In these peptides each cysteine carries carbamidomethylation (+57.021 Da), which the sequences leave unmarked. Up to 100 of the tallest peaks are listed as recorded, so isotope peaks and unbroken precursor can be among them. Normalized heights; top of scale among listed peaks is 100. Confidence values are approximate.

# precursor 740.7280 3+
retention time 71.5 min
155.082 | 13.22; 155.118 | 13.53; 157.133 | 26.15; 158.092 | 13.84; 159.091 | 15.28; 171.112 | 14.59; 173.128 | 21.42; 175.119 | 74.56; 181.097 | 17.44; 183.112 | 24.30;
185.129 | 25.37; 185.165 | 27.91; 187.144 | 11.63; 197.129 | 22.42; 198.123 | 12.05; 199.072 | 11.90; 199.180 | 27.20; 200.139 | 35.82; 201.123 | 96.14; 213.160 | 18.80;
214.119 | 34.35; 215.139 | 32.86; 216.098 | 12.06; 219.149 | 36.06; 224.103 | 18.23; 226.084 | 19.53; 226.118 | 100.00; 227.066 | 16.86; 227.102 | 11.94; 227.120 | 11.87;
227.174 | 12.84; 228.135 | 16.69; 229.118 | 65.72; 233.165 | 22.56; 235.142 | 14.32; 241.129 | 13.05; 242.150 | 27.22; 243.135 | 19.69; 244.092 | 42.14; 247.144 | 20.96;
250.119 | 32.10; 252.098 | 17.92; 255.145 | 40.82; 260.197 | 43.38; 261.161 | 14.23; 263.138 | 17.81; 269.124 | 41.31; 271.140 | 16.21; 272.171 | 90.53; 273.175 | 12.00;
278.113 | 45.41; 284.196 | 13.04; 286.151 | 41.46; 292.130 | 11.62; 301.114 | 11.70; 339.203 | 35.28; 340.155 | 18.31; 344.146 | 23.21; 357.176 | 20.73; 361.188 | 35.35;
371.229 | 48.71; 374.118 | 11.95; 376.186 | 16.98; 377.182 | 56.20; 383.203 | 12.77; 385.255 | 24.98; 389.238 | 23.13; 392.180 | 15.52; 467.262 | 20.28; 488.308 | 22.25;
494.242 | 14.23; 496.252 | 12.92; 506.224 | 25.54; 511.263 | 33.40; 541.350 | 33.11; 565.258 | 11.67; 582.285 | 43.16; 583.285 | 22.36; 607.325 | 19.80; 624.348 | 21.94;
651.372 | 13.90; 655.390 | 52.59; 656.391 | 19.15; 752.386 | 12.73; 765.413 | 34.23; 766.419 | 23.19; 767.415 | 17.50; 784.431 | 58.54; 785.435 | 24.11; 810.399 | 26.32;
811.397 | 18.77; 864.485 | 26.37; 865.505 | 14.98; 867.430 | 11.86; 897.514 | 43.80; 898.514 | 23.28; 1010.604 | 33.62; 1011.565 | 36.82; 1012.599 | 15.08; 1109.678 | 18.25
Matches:
* LSYQDEEFVVLLENGVIPR: probable, 90%
PTMs: none | Molecular formula: C101H158N24O32 | Monoisotopic mass: 2219.1474 Da | Precursor mass error: +6.6 ppm | Backbone bonds with an ion: 9 of 18 | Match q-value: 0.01 | Measured neutral mass: 2219.162 Da | Order not shown by the fragments: L1-S2, Y3-V10, G15-V16
Peak identities:
y1-17 158.092
a2 173.128
y1 175.119
b2-18 183.112
b2 201.123
y2-17 255.145
internal NGV 271.140
y2 272.171
y2 13C 273.175
internal ENG 301.114
internal LEN 357.176
internal DEE 374.118
internal EFV 376.186
y3 385.255
y5 541.350
y6 655.390
y6 13C 656.391
y7 784.431
y7 13C 785.435
y8 897.514
y8 13C 898.514
y9 1010.604

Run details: Proteolysis was carried out with trypsin. Fragmentation used: HCD.